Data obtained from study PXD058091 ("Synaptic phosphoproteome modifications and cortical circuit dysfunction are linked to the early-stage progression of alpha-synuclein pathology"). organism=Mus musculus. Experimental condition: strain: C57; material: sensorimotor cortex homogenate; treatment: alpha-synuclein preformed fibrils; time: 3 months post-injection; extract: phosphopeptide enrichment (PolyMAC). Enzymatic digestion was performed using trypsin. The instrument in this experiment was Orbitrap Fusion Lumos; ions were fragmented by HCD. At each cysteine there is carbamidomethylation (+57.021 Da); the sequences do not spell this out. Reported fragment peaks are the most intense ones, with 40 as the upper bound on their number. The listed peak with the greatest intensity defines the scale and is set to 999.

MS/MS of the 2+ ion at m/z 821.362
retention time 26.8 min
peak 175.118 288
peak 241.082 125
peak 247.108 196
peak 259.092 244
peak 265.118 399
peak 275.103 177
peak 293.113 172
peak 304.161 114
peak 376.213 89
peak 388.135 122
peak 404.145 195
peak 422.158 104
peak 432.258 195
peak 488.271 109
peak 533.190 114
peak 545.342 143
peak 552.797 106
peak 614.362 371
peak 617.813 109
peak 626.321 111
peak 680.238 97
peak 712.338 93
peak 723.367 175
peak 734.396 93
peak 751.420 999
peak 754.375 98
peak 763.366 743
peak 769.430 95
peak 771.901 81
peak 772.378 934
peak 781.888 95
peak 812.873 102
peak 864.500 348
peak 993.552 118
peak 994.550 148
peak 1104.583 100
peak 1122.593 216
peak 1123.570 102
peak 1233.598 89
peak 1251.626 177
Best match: EYEEEIHS[Phospho]LKER
Match confidence: almost certain
Also possible: none close
PTMs: phosphorylation on S8
Calculated mass: 1640.7083 Da
Explained intensity: 73%
Bonds covered: 8 of 11
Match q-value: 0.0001
Protein match: Ras/Rap GTPase-activating protein SynGAP (Syngap1, F6SEU4)
Neutral mass: 1640.709 Da
Matched peaks: [(175.118, "y_1"), (241.082, "internal EE-H2O"), (259.092, "internal EE"), (265.118, "a_2"), (275.103, "b_2-H2O"), (293.113, "b_2"), (304.161, "y_2"), (376.213, "y_6-H3PO4++"), (388.135, "internal EEE"), (404.145, "b_3-H2O"), (422.158, "b_3"), (432.258, "y_3"), (533.190, "b_4-H2O"), (545.342, "y_4"), (614.362, "y_5-H3PO4"), (626.321, "y_10-H3PO4++"), (680.238, "b_5"), (712.338, "y_5"), (751.420, "y_6-H3PO4"), (772.378, "prec-H3PO4++"), (864.500, "y_7-H3PO4"), (993.552, "y_8-H3PO4"), (994.550, "y_8-H3PO4 13C"), (1122.593, "y_9-H3PO4"), (1251.626, "y_10-H3PO4")]